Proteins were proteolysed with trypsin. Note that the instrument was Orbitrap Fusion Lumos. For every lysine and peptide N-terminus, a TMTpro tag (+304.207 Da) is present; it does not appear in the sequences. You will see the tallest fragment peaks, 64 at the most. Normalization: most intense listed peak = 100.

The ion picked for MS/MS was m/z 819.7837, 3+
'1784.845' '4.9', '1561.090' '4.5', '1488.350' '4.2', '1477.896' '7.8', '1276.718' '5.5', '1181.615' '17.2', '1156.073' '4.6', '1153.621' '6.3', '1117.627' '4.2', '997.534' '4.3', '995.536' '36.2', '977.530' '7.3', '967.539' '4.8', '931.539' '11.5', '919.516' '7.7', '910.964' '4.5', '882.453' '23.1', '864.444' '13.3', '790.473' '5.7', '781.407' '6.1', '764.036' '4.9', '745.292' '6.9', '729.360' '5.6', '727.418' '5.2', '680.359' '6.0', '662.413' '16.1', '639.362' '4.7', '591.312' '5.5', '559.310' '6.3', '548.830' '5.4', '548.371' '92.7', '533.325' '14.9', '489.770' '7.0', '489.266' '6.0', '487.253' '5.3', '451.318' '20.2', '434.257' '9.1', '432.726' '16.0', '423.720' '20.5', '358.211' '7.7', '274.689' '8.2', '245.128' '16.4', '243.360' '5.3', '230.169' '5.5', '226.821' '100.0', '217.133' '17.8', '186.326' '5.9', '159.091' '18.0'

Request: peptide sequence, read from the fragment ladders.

Precursor record: m/z 819.7837 | charge 3+ | neutral mass 2456.329 Da.

y-ion ladder, read starting at the C-terminus, from H2O plus a proton (19.018):
y1 451.318: +432.300 = K(+304.21)
y2 548.371: +97.053 = P
y3 662.413: +114.042 = N
y4 790.473: +128.060 = Q
y5 919.516: +129.043 = E
y 1276.718: +357.202 = unidentified residues
Beyond the last y ion, up to the whole peptide (MH+): 1180.62 = unidentified residues

We read the b series from the N-terminus, starting from a proton (1.007):
b1 434.257: +433.250 = E with the terminal +304.21
b2 533.325: +99.068 = V
b3 680.359: +147.034 = M(+15.99)
b4 781.407: +101.048 = T
b5 882.453: +101.046 = T
b6 995.536: +113.083 = L/I
b7 1181.615: +186.079 = W

Combined: EVM(+15.99)TTLW{357.202}EQNPK. These steps give only the mass of each gap. L = Leu or Ile.

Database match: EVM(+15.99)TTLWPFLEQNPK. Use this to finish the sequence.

357.202 Da is PFL, whose residues add up to 357.205.
Its calculated mass is 2456.327 Da, and the precursor gives 2456.329.

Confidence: 99%
Interpreted peaks: imm(W) at 159.091; internal-PF-CO at 217.133; internal-PF at 245.128; y2(2+) at 274.689; internal-PFL at 358.211; b1 at 434.257; y1 at 451.318; internal-PFLE at 487.253; b2 at 533.325; y2 at 548.371; y3 at 662.413; b3 at 680.359; internal-PFLEQN at 729.360; b4 at 781.407; y4 at 790.473; b5-H2O at 864.444; b5 at 882.453; y5 at 919.516; b6-CH4SO at 931.539; a6 at 967.539; b6-H2O at 977.530; b6 at 995.536; a7 at 1153.621; b7 at 1181.615; y8 at 1276.718